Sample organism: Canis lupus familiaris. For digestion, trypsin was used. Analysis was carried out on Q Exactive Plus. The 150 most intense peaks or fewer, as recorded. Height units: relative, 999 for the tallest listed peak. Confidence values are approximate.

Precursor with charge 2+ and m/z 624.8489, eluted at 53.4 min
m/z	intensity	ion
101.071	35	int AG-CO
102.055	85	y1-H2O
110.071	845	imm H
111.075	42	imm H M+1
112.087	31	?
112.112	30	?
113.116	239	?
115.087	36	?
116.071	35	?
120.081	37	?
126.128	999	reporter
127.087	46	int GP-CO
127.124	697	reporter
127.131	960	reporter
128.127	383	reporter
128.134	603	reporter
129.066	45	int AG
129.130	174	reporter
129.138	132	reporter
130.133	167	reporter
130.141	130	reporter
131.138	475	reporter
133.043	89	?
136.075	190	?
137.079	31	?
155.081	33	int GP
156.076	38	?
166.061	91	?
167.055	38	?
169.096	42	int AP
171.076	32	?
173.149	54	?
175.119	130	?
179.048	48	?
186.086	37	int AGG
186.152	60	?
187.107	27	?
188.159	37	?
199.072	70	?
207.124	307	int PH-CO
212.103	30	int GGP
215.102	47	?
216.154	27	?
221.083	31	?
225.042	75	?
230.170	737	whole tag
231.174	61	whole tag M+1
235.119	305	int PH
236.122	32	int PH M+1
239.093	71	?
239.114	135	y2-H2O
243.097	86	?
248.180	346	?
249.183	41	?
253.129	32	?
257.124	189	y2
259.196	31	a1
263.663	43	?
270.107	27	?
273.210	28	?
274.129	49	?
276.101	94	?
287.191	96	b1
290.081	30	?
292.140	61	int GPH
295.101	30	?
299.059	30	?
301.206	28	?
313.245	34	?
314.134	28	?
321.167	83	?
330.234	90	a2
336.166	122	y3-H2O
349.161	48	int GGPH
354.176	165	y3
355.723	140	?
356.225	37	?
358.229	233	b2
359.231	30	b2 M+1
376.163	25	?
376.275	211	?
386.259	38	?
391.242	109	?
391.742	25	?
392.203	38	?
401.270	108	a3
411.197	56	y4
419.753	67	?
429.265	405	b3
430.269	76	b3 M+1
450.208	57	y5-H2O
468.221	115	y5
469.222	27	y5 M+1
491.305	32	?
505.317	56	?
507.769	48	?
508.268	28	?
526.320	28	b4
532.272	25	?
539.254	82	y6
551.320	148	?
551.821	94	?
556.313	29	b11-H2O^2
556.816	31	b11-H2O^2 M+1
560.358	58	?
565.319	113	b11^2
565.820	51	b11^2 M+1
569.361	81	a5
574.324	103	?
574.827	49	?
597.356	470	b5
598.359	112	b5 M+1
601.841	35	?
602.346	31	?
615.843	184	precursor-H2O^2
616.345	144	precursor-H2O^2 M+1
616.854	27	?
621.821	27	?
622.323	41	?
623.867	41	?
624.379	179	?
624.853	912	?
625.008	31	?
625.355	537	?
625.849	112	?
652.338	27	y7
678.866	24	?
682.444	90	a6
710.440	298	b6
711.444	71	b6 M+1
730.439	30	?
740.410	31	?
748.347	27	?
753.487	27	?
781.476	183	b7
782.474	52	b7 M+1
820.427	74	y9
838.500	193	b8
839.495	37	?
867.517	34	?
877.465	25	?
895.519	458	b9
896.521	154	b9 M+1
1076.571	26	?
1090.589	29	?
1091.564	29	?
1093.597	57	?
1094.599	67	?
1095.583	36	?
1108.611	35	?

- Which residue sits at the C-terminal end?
  Threonine [T].

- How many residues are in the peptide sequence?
  The peptide has 12 residues.

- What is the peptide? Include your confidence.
  [TMT6plex]-GAAPALAGGPHT - 99%